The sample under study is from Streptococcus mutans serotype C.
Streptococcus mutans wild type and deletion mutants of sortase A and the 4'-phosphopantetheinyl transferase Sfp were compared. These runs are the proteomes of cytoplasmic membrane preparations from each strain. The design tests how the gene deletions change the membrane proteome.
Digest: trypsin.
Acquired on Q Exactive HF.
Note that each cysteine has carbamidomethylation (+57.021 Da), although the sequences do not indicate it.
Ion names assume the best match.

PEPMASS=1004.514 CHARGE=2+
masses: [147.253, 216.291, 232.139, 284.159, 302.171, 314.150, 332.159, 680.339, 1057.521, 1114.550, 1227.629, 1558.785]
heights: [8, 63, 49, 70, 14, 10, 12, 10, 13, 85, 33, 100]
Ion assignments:
- y2 +GR, 232.139
- y6, 680.339
- y9 +YTI, 1057.521
- y10 +G, 1114.550
- y11 +I, 1227.629
- y14 +PSF, 1558.785
- b3 +STI, 302.171
- b3-H2O, 284.159
- FPS-H2O internal, 314.150
- FPS internal, 332.159
Sequences that fit: {"STIFPSFIGYTIAVYDGR as its M+1 isotope": "good"}
Modifications: none; Formula: C95H139N21O27; Neutral mass: 2007.013 Da (M+1 peak)